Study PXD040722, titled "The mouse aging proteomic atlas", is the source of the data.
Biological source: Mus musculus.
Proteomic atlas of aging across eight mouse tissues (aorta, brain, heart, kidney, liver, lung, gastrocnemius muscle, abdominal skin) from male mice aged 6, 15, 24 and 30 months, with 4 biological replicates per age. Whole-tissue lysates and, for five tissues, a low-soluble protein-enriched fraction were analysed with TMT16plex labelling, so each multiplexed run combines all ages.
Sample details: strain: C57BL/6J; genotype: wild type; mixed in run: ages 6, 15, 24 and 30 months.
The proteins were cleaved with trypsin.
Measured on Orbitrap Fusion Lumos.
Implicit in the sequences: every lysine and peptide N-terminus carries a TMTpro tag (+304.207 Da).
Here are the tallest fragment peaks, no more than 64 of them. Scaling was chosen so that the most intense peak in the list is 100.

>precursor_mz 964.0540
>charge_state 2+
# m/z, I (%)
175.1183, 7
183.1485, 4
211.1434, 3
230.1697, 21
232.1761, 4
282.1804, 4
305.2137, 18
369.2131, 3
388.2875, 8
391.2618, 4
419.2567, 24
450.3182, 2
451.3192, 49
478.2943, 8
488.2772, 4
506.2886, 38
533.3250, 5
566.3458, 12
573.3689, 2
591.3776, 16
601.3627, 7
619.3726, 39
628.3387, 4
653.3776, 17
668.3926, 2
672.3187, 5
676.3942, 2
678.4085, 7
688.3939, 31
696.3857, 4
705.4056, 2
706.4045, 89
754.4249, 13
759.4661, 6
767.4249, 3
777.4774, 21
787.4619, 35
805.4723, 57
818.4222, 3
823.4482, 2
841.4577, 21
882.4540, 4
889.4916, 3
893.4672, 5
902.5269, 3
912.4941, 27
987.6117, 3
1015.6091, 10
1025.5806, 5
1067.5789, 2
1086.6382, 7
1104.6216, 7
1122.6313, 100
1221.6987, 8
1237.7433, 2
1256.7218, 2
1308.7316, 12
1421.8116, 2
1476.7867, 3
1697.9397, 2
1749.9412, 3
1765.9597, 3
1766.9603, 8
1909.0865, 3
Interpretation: NSISVPIASTSDK
Est. probability: 99%
Alternative assignments: nothing close
Modified residues: only the fixed ones; Precursor error: +0.8 ppm; Backbone bonds with an ion: 12 of 12; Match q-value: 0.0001; Residues whose order the peaks leave open: none
Peak assignments:
m/z 183.1485: internal PI-CO
m/z 211.1434: internal PI
m/z 282.1804: internal PIA
m/z 305.2137: cleaved tag
m/z 369.2131: internal PIAS
m/z 391.2618: a(1)
m/z 419.2567: b(1)
m/z 451.3192: y(1)
m/z 478.2943: a(2)
m/z 488.2772: b(2)-H2O
m/z 506.2886: b(2)
m/z 566.3458: y(2)
m/z 591.3776: a(3)
m/z 601.3627: b(3)-H2O
m/z 619.3726: b(3)
m/z 653.3776: y(3)
m/z 678.4085: a(4)
m/z 688.3939: b(4)-H2O
m/z 706.4045: b(4)
m/z 754.4249: y(4)
m/z 777.4774: a(5)
m/z 787.4619: b(5)-H2O
m/z 805.4723: b(5)
m/z 823.4482: y(5)-H2O
m/z 841.4577: y(5)
m/z 902.5269: b(6)
m/z 912.4941: y(6)
m/z 987.6117: a(7)
m/z 1015.6091: b(7)
m/z 1025.5806: y(7)
m/z 1086.6382: b(8)
m/z 1104.6216: y(8)-H2O
m/z 1122.6313: y(8)
m/z 1221.6987: y(9)
m/z 1256.7218: b(10)-H2O
m/z 1308.7316: y(10)
m/z 1421.8116: y(11)
m/z 1476.7867: b(12)